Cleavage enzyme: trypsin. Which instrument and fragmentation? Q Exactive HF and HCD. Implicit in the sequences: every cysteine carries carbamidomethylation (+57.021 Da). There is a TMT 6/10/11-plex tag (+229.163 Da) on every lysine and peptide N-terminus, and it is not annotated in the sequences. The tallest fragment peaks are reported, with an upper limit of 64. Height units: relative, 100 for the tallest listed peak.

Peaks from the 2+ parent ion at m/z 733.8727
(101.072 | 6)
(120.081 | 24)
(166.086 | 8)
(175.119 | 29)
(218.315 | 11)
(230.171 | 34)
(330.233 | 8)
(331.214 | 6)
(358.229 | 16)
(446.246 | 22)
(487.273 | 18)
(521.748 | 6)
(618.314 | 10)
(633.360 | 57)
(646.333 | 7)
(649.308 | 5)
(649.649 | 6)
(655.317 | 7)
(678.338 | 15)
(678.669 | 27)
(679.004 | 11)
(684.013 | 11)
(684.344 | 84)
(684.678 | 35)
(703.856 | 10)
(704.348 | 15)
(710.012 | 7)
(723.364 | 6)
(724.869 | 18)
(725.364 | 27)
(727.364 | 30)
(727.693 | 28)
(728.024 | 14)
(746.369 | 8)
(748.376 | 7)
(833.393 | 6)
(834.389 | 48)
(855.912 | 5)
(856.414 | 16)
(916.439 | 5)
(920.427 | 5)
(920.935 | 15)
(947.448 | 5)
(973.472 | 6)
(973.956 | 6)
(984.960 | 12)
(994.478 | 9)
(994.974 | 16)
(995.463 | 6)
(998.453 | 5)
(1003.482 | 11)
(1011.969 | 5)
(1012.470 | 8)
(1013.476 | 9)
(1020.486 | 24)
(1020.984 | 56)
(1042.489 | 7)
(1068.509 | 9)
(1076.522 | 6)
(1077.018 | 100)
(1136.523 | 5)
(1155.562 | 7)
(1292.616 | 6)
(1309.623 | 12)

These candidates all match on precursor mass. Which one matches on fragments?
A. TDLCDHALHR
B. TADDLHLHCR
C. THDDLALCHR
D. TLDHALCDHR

Candidate A, TDLCDHALHR. In terms of matched b and y ions, the counts are 11 for A, 4 for B, 5 for C and 5 for D.

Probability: 99%
Fragment annotation: y1 (175.119), y5 (633.360), y6 (748.376), y9 (1136.523), b1 (331.214), b2 (446.246), b5 (834.389), b7 (1042.489), b7++ (521.748), b8 (1155.562), b9 (1292.616), y8-H2O (1003.482), p-H2O++ (724.869), p-NH3++ (725.364), cleaved tag (230.171)